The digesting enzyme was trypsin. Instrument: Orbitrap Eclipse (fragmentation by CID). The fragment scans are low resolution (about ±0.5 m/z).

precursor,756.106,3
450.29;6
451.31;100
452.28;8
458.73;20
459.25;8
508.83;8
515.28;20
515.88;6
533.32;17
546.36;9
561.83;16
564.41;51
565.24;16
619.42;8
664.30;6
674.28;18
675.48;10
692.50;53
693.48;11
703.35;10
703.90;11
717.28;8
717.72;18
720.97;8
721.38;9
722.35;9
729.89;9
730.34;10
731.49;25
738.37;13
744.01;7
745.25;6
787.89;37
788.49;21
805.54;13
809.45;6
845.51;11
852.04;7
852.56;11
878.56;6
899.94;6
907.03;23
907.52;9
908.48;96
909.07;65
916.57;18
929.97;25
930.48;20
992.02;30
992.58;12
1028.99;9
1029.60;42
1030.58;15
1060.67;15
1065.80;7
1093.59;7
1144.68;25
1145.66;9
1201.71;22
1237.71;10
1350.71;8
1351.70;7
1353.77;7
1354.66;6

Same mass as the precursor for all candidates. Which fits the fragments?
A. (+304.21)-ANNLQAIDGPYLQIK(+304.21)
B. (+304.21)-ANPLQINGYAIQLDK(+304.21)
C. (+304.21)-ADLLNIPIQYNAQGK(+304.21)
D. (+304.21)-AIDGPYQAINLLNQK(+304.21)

Answer: A
Matched b and y ions: 17 for A, 2 for B, 3 for C and 2 for D.

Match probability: 99%
Peaks accounted for: 451.31 = y1; 452.28 = y1 isotope; 515.28 = b7^2+; 561.83 = y7^2+; 564.41 = y2; 565.24 = y2 isotope; 619.42 = y8^2+; 692.50 = y3; 693.48 = y3 isotope; 731.49 = b11^2+; 787.89 = b12^2+; 805.54 = y4; 845.51 = b5; 852.04 = b13^2+; 908.48 = b14^2+; 916.57 = b6; 1029.60 = b7; 1030.58 = b7 isotope; 1065.80 = y6; 1144.68 = b8; 1145.66 = b8 isotope; 1201.71 = b9; 1237.71 = y8; 1350.71 = y9; 1351.70 = y9 isotope